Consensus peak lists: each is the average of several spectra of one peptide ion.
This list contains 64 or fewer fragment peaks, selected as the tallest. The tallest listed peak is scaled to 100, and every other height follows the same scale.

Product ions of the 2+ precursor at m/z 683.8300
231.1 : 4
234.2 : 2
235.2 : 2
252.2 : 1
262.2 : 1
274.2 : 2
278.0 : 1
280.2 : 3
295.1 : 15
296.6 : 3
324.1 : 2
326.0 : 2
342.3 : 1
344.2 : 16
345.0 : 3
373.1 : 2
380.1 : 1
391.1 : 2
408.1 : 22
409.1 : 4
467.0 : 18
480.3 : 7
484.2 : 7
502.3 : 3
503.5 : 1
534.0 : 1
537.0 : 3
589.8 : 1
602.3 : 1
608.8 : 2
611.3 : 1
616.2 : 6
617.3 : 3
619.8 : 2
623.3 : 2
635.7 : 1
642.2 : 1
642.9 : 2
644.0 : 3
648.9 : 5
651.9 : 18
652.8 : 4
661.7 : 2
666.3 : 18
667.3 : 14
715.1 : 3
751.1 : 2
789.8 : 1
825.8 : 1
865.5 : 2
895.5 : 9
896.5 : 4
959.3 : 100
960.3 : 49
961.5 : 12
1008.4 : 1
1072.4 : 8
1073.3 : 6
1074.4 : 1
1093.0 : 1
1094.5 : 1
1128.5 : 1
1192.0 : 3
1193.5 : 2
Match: M[Oxidation]M[Oxidation]IPM[Oxidation]VNEVVR (confident)
Mods: oxidation on M1, oxidation on M2 and oxidation on M5 | Elemental formula: C56H99N15O18S3 | Theoretical neutral mass: 1365.6455 Da | Explained intensity: 60% | Bonds covered: 5 of 10 | From protein: Fatty acid oxidation complex subunit alpha (fadB, P21177) | Protein's organism: Escherichia coli | Order not fixed by the main ion series: P4-M5, E8-R11
Peak identities: b2 at 295.1, b3 at 408.1, b3 iso1 at 409.1, y8^2 at 480.3, y4-H2O at 484.2, y4 at 502.3, y5 at 616.2, y5 iso1 at 617.3, b5 at 651.9, b5 iso1 at 652.8, y6 at 715.1, b6 at 751.1, y8 at 959.3, y8 iso1 at 960.3, y9 at 1072.4, y9 iso1 at 1073.3

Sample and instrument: The sample originates from Escherichia coli. Fragmented by CID. Low-resolution MS/MS; allow 0.5 m/z on fragment masses.